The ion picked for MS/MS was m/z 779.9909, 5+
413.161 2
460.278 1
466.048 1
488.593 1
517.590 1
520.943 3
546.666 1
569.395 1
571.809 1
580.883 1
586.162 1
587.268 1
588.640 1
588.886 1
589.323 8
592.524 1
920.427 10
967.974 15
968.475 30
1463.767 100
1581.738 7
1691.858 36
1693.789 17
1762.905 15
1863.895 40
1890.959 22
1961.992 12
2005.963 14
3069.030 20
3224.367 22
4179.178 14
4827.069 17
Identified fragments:
460.278: y4+
589.323: y5+
920.427: y8+
1693.789: y15+
1863.895: y17+
967.974: y18++
2005.963: y19+
413.161: b4+
1463.767: b13+
488.593: b13+++
520.943: b14+++
1691.858: b15+
1762.905: b16+
1890.959: b17+
1961.992: b18+
968.475: y18++ isotope
Top hit: MSGHPQFVRPLVNPMAQAAGLSNSDELKESDEEAIK (confidence 90%)
Calculated monoisotopic mass: 3894.8880 Da | Matched intensity: 78% | Bond coverage: 12 of 35 | Protein: Membrane protein (CD630_16780, Q186N4) | Species: Clostridioides difficile | Neutral mass: 3894.918 Da

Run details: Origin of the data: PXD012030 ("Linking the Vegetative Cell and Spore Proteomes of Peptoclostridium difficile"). Biological source: Clostridioides difficile 630. Conditions of this sample: strain: 630; method: 15N metabolic labelling; ZIC-HILIC fractionation; nanoLC FT-ICR MS/MS. Proteins were subjected to digestion with trypsin.